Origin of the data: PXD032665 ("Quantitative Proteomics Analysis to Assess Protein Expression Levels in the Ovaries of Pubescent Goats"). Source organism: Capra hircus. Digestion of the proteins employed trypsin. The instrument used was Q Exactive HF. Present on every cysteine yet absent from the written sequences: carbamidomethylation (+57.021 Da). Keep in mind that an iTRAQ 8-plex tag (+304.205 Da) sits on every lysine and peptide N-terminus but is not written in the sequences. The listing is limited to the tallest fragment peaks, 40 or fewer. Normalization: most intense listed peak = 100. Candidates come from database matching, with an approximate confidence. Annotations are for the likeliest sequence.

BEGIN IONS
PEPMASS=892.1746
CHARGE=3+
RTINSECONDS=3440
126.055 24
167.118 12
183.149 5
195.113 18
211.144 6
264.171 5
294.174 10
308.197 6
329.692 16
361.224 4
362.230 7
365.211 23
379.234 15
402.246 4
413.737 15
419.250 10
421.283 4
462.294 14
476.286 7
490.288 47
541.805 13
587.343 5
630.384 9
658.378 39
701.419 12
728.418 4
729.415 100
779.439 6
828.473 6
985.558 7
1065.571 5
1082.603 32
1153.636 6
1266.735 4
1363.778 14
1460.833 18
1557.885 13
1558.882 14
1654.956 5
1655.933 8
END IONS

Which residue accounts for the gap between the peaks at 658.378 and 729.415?
Difference 71.037, in line with alanine (A) (residue mass 71.037).

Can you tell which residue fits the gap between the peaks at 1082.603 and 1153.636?
The spacing of 71.033 matches alanine (A), whose residue mass is 71.037.

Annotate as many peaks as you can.
402.246: y3+ +NLR, 985.558: y8+, 1082.603: y9+ +P, 541.805: y9++, 1153.636: y10+ +A, 1266.735: y11+ +L, 1363.778: y12+ +P, 1460.833: y13+ +P, 1557.885: y14+ +P, 779.439: y14++, 1654.956: y15+ +P, 362.230: b1+ +G, 419.250: b2+ +G, 490.288: b3+ +A, 587.343: b4+ +P, 658.378: b5+ +A, 729.415: b6+ +A, 1065.571: y9-NH3+, 462.294: a3+, 630.384: a5+, 167.118: internal PP-CO, 183.149: internal PL-CO, 195.113: internal PP, 211.144: internal PL, 308.197: internal PPL, 379.234: internal PPLA, 421.283: internal PPLI, 476.286: internal PPPLA, 1558.882: y14+ isotope

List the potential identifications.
{"GGAPAAPPPPPPPLAPPLIMENLR": "99%"}

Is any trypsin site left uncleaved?
No missed cleavages.

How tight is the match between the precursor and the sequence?
+1.4 ppm, based on a calculated m/z of 892.1734.

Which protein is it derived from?
Leiomodin-1 (LMOD1, A0A452DU46), residues 502 to 525.